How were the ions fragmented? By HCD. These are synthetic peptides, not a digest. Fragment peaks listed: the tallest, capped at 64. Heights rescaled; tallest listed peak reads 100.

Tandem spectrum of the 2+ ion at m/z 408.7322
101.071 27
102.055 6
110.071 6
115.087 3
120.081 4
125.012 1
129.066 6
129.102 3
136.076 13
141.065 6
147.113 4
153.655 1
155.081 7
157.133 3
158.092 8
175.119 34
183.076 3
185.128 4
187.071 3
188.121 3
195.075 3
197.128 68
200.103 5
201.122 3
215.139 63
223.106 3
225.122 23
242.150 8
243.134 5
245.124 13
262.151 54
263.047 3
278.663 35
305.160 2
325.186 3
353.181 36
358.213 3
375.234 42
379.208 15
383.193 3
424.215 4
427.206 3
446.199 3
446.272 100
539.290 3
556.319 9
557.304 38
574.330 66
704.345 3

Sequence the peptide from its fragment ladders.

The precursor is at m/z 408.7322, its charge is 2+, and its neutral mass is 815.450 Da.

y ladder (C-terminus first), start = water + proton (19.018):
y1 175.119: +156.101 = R
y2 262.151: +87.032 = S
y3 375.234: +113.083 = L/I
y4 446.272: +71.038 = A
y5 574.330: +128.058 = Q
Whole peptide (MH+) minus the last y ion: 242.13 = a mass that would fit E + L/I, or K + N

The steps fix {242.13}QALSR, where a mass stands for residues that they leave open. I and L are not distinguished.

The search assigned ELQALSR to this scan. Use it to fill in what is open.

242.13 = EL (calculated 242.127)
The peptide's calculated mass is 815.450 Da.

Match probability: 0.99
Peak identities: Q immonium at 101.071 | a1 at 102.055 | internal AL-CO at 157.133 | y1-NH3 at 158.092 | y1 at 175.119 | internal AL at 185.128 | internal QA at 200.103 | internal LS at 201.122 | a2 at 215.139 | b2-H2O at 225.122 | internal LQ at 242.150 | b2 at 243.134 | y2-NH3 at 245.124 | y2 at 262.151 | y5-H2O 2+ at 278.663 | b3-H2O at 353.181 | y3-NH3 at 358.213 | y3 at 375.234 | b4-H2O at 424.215 | y4 at 446.272 | y5-H2O at 556.319 | y5-NH3 at 557.304 | y5 at 574.330